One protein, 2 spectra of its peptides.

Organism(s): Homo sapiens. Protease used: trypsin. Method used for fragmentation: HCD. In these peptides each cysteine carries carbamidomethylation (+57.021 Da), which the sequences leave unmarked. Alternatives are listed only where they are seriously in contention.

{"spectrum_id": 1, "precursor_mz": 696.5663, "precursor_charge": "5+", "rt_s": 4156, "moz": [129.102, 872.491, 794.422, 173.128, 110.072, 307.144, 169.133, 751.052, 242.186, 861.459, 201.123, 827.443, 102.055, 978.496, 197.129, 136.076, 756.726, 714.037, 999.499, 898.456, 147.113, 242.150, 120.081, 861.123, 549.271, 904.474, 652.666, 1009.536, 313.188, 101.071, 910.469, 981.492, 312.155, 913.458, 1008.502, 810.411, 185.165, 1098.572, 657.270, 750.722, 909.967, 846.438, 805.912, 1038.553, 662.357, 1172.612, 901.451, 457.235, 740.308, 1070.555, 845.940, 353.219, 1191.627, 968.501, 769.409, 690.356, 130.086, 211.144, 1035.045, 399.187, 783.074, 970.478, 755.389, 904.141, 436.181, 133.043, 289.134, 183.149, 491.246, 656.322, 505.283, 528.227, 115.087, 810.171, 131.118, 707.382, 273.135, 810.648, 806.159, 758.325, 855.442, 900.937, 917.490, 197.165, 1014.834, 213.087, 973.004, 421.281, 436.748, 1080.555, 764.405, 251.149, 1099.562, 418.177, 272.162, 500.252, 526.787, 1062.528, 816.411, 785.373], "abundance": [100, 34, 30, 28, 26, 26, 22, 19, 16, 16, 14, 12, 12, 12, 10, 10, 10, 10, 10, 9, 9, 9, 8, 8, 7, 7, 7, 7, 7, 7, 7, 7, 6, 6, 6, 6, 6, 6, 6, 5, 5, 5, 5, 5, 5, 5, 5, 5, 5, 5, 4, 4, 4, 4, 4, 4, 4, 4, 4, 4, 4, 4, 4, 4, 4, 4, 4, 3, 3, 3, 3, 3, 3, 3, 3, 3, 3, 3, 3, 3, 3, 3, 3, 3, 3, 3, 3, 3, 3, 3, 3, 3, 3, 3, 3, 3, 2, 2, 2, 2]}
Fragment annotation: y1 +K at 147.113, y2 +C at 307.144, y3 +E at 436.181, y4 +L at 549.271, y5 +I at 662.357, y7 +PL at 872.491, y7++ at 436.748, y8++ +H at 505.283, y9 +Y at 1172.612, y11++ +LQ at 707.382, y12++ +N at 764.405, y13++ +Y at 845.940, y14++ +Q at 909.967, y15++ +H at 978.496, y15+++ at 652.666, y16++ +L at 1035.045, y16+++ at 690.356, y17++ +A at 1070.555, y17+++ at 714.037, y18+++ +Q at 756.726, y19+++ +L at 794.422, y20+++ +V at 827.443, y21+++ +T at 861.123, y22+++ +E at 904.141, b2 +LK at 242.186, b7 at 769.409, b8 +E at 898.456, b9 +T at 999.499, b9++ at 500.252, b10 +V at 1098.572, y1-H2O at 129.102, y1-NH3 at 130.086, y2-H2O at 289.134, y3-H2O at 418.177, y12-H2O++ at 755.389, y14-NH3++ at 901.451, b4-NH3 at 421.281, b4-NH3++ at 211.144, b9-H2O at 981.492, b9-H2O++ at 491.246, b10-H2O at 1080.555, PV-CO internal at 169.133, TV-CO internal at 173.128, PV internal at 197.129, TV internal at 201.123, LQ internal at 242.150, LH internal at 251.149, PVN[Deamidated] internal at 312.155, LQA internal at 313.188, PVN[Deamidated]S internal at 399.187, PVN[Deamidated]SE internal at 528.227, PVN[Deamidated]SEE internal at 657.270, imm Q at 101.071, imm E at 102.055, imm H at 110.072, imm C(cam) at 133.043, imm Y at 136.076, y13++ isotope at 846.438, y21+++ isotope at 861.459, y22+++ isotope at 904.474, y14++ isotope at 910.469
Peptide: LKPVN[Deamidated]SEETVLQALHQYNLQYHPLILECK
Estimated probability: 0.99
Lower-ranked matches: none

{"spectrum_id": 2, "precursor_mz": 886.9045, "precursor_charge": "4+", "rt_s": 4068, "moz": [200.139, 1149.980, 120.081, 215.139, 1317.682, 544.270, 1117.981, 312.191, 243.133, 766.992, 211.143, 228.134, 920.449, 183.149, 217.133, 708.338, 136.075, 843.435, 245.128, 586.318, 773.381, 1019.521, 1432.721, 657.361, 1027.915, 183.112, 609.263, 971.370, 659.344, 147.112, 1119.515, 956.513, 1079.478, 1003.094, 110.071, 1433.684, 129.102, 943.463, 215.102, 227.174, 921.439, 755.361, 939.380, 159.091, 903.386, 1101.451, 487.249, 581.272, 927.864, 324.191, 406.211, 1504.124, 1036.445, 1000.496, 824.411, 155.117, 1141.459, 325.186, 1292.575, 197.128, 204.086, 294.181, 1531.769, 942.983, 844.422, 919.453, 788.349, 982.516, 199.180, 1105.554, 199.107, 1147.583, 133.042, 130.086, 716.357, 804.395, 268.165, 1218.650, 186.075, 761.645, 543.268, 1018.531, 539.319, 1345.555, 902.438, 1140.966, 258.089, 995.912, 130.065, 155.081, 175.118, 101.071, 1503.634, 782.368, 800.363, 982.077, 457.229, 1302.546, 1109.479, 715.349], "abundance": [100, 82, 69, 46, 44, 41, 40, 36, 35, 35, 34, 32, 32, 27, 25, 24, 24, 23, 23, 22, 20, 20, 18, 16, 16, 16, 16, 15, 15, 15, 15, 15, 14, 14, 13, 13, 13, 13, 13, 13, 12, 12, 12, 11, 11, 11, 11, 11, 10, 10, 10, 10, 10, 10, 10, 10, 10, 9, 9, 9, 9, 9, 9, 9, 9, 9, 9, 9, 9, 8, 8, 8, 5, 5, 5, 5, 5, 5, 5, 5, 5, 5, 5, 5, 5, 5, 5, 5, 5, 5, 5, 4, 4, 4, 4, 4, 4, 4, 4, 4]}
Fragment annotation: y1 +K at 147.112, y3 +CV at 406.211, y4 +H at 543.268, y6 +MN at 788.349, y7 +D at 903.386, y15++ at 927.864, y16++ +S at 971.370, y17++ +L at 1027.915, y18++ +F at 1101.451, y19++ +P at 1149.980, y19+++ at 766.992, y26++ at 1503.634, y27+++ +T at 1036.445, b2 +NL at 228.134, b3 +P at 325.186, b5 +IT at 539.319, b10 at 1000.496, b11 +F at 1147.583, y1-H2O at 129.102, y1-NH3 at 130.086, y11-NH3 at 1345.555, y16-CH4SO++ at 939.380, y19-CH4SO++ at 1117.981, y19-H2O++ at 1140.966, y19-NH3++ at 1141.459, a2 at 200.139, PIT-H2O internal at 294.181, PIT internal at 312.191, PGYSGF internal at 609.263, imm Q at 101.071, imm H at 110.071, imm F at 120.081, imm C(cam) at 133.042, imm Y at 136.075, y26++ isotope at 1504.124
Peptide: NLPITPGYSGFVPFLSCQGM[Oxidation]SKEDDMNHCVK
Estimated probability: 0.98
Lower-ranked matches: none

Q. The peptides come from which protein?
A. Sperm-associated microtubule inner protein 5 (SPMIP5, Q8WW14).

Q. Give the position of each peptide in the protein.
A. NLPITPGYSGFVPFLSCQGMSKEDDMNHCVK (10-40), LKPVNSEETVLQALHQYNLQYHPLILECK (66-94).

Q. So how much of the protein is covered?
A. 60/234 residues (26%).